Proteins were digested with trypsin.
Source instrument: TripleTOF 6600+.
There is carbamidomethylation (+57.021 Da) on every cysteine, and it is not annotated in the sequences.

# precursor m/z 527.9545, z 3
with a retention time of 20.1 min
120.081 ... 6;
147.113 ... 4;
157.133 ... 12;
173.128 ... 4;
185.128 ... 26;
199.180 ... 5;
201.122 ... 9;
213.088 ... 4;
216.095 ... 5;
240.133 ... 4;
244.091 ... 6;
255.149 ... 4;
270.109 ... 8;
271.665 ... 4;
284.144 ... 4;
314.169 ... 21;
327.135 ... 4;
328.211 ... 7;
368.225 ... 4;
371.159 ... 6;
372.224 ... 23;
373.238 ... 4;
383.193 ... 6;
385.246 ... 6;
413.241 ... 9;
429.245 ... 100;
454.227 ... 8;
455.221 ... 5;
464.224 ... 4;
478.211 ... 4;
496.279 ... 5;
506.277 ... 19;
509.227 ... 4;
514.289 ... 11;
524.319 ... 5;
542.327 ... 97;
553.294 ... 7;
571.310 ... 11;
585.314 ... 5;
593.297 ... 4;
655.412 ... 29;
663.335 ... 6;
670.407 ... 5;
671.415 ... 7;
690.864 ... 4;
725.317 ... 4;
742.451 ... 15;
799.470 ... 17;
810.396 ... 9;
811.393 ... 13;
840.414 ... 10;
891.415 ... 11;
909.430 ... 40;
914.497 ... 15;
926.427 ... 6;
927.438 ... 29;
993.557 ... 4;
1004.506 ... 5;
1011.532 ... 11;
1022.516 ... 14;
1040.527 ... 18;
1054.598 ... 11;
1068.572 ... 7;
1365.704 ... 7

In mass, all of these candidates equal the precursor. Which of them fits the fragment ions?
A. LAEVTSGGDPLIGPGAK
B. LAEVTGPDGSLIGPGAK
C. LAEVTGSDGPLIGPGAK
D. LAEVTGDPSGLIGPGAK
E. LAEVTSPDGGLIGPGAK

B, i.e. LAEVTGPDGSLIGPGAK. Per candidate, the matched b and y ions number 15 for A, 22 for B, 18 for C, 19 for D and 15 for E.

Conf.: confident
Fragment ions: 147.11 y1 | 157.13 a2 | 185.13 b2 | 201.12 y2-NH3 | 213.09 PD internal | 270.11 GPD internal | 271.67 y6++ | 314.17 b3 | 328.21 y7++ | 371.16 TGPD internal | 372.22 y4 | 385.25 a4 | 413.24 b4 | 429.25 y5 | 496.28 b5-H2O | 506.28 y11++ | 514.29 b5 | 542.33 y6 | 553.29 b6-H2O | 571.31 b6 | 585.31 y13++ | 655.41 y7 | 690.86 y15-NH3++ | 742.45 y8 | 799.47 y9 | 840.41 b9 | 909.43 b10-H2O | 914.50 y10 | 927.44 b10 | 1011.53 y11 | 1022.52 b11-H2O | 1040.53 b11 | 1068.57 y12